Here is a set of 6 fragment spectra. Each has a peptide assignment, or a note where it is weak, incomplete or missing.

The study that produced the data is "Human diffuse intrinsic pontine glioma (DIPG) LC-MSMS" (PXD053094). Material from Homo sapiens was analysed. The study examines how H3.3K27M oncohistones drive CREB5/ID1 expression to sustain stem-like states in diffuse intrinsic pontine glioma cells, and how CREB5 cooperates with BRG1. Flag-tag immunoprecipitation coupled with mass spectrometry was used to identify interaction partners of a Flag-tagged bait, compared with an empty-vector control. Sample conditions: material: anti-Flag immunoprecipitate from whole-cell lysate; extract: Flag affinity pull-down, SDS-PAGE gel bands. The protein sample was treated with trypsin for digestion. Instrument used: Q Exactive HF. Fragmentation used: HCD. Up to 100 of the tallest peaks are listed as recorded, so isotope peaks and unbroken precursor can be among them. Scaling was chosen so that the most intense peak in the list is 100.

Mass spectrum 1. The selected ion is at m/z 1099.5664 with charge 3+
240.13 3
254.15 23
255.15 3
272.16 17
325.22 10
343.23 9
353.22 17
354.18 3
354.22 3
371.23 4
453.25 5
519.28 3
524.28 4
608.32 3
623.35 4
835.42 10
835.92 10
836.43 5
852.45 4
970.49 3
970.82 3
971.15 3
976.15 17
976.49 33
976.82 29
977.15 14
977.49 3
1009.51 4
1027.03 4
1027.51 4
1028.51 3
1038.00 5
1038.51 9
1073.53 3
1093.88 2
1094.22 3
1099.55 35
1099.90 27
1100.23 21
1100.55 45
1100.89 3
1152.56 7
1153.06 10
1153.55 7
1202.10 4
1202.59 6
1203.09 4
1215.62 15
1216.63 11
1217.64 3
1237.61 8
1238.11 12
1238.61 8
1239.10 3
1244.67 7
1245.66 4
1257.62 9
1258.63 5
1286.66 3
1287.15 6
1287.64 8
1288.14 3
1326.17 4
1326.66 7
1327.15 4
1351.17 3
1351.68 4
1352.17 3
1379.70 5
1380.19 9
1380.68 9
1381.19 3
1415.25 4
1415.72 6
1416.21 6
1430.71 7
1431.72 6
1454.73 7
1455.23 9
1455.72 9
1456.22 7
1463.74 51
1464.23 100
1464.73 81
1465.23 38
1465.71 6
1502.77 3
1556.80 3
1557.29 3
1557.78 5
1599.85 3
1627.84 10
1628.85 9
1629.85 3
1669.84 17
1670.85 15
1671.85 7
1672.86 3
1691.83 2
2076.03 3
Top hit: none found

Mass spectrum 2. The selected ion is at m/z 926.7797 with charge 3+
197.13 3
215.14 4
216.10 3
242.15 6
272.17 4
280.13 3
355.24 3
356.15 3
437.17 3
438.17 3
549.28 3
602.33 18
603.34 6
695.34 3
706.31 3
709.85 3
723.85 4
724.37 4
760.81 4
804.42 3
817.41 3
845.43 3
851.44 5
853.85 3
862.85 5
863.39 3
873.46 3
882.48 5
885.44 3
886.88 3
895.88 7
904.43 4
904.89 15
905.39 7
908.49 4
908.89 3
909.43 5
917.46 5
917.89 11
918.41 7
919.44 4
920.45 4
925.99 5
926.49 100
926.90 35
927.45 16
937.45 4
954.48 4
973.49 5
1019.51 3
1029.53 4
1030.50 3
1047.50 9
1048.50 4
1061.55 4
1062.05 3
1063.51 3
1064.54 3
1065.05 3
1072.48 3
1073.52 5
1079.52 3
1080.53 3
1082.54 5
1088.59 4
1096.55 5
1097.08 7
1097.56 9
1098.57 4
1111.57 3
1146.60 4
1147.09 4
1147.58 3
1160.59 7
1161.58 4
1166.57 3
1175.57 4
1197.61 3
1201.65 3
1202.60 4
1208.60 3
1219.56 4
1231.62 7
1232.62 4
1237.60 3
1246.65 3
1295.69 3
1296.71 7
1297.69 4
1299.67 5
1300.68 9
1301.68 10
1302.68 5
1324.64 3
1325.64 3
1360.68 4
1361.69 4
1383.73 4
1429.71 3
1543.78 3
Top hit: no peptide assigned

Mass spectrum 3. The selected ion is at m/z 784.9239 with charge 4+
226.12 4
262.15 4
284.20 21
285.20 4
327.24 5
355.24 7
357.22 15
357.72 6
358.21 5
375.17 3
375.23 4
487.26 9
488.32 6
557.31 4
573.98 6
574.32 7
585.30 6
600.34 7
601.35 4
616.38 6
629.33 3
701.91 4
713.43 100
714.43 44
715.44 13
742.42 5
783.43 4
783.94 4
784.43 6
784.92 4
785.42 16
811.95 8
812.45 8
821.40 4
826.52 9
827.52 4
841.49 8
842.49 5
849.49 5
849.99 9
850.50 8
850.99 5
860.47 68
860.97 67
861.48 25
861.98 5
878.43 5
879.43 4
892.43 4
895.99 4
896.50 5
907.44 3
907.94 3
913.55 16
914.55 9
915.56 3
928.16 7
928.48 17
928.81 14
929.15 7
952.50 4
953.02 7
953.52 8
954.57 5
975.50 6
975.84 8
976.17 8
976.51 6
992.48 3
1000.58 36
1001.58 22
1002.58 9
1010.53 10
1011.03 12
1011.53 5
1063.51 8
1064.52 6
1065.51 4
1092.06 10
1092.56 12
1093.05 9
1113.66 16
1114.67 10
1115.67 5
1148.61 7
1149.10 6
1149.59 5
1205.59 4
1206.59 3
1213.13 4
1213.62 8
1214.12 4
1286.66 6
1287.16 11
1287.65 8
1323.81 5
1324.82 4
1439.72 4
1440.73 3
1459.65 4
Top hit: unknown

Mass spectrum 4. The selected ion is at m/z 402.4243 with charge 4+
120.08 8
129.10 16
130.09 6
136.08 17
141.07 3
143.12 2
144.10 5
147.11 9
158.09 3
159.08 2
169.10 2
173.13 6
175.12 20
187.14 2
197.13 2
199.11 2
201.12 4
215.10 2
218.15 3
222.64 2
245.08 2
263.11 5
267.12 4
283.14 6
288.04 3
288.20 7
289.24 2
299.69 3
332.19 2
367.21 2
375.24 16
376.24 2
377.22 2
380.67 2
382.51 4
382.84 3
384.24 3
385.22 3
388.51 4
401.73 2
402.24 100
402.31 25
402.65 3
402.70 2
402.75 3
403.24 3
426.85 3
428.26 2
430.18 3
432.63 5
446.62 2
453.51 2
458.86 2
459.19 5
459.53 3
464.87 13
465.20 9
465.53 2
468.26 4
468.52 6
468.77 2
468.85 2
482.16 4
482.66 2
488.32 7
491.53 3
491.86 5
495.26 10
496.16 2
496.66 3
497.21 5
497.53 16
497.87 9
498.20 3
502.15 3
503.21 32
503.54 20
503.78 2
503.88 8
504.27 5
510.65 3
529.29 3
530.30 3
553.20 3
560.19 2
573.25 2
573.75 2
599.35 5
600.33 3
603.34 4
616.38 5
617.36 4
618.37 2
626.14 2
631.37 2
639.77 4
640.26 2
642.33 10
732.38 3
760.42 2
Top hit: VDNDENEHQLSLR + a calcium ion in place of two protons (+37.947 Da) (site open) (very likely)
Peaks accounted for:
y1-NH3+	158.09
y1+	175.12
b2+	215.10
y2+	288.20
y5-H2O++	299.69
y3+	375.24
y3+ 13C	376.24
y6++	377.22
y9+++	388.51
y10+++	426.85
y11+++	464.87
y11+++ 13C	465.20
y11+++ 13C2	465.53
y4+	488.32
b8++	496.16
y12+++	503.21
y12+++ 13C	503.54
y12+++ 13C2	503.88
b9++	560.19
y5-NH3+	599.35
y5+	616.38
y10++	639.77

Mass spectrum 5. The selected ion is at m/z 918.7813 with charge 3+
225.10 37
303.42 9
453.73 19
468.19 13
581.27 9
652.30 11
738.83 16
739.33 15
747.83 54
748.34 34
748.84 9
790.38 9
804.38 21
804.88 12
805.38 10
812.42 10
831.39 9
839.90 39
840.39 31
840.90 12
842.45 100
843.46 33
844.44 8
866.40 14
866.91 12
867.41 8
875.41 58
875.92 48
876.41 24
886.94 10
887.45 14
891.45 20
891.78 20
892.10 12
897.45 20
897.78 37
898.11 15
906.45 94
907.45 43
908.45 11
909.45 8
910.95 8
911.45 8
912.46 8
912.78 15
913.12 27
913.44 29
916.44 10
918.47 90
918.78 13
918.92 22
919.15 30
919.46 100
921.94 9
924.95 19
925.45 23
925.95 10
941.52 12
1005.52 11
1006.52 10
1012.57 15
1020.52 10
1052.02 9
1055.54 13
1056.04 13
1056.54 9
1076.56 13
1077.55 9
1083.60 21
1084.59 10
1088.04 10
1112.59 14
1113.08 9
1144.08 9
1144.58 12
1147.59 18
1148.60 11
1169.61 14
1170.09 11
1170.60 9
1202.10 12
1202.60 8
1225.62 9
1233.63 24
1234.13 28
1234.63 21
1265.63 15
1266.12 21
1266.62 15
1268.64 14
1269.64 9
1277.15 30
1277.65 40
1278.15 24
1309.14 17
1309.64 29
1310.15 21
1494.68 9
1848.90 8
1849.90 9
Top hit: HSQDLAFLSMLNDIAAVPATAM(+15.99)PFR with a sodium ion in place of a proton (+21.982 Da) (unlocalised) (very likely)
Peaks accounted for:
b2+	225.10
y8++	453.73
b4+	468.19
b5+	581.27
b6+	652.30
b13-H2O++	738.83
b13-H2O++ 13C	739.33
b13++	747.83
b13++ 13C	748.34
b13++ 13C2	748.84
b14++	804.38
b14++ 13C	804.88
b14++ 13C2	805.38
b15-NH3++	831.39
b15++	839.90
b15++ 13C	840.39
b15++ 13C2	840.90
y8-CH4SO+	842.45
y8-CH4SO+ 13C	843.46
b16-H2O++	866.40
b16-H2O++ 13C	866.91
b16-H2O++ 13C2	867.41
b16++	875.41
b16++ 13C	875.92
parent-CH4SO+++	897.45
parent-CH4SO+++ 13C	897.78
parent-CH4SO+++ 13C2	898.11
y8+	906.45
y8+ 13C	907.45
y8+ 13C2	908.45
y8+ 13C3	909.45
parent-H2O+++	912.78
parent-NH3+++	913.12
parent-NH3+++ 13C	913.44
b17-NH3++	916.44
parent+++	918.78
y17++	921.94
b17++	924.95
b17++ 13C	925.45
b17++ 13C2	925.95
y9-CH4SO+	941.52
y9+	1005.52
y9+ 13C	1006.52
y19++	1052.02
y10+	1076.56
y11-CH4SO+	1083.60
y21++	1144.08
y21++ 13C	1144.58
y11+	1147.59
y11+ 13C	1148.60
b11-H2O+	1225.62
y23-CH4SO++	1233.63
y23-CH4SO++ 13C	1234.13
y23-CH4SO++ 13C2	1234.63
y23++	1265.63
y23++ 13C	1266.12
y23++ 13C2	1266.62
y24-CH4SO++	1277.15
y24-CH4SO++ 13C	1277.65
y24-CH4SO++ 13C2	1278.15
y24++	1309.14
y24++ 13C	1309.64
y24++ 13C2	1310.15
b13+	1494.68
b17+	1848.90
b17+ 13C	1849.90

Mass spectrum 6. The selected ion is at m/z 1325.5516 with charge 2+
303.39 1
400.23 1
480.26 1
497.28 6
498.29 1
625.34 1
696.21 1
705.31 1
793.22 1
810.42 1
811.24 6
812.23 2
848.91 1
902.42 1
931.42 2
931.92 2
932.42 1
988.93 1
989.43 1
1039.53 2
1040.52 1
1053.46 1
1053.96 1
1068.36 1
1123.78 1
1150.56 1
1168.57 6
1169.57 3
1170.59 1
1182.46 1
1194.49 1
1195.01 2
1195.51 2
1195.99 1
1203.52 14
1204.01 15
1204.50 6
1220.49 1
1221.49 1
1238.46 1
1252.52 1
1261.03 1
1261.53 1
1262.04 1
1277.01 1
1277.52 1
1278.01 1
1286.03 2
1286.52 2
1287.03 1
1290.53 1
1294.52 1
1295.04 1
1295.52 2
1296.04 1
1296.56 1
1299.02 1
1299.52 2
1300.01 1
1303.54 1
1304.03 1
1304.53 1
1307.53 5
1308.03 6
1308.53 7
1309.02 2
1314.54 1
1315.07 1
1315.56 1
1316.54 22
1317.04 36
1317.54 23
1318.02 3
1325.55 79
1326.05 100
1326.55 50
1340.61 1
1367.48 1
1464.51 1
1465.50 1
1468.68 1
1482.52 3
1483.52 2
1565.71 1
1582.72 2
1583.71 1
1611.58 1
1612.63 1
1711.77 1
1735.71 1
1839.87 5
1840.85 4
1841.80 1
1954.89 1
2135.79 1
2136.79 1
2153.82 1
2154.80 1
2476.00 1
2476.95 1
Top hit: unassigned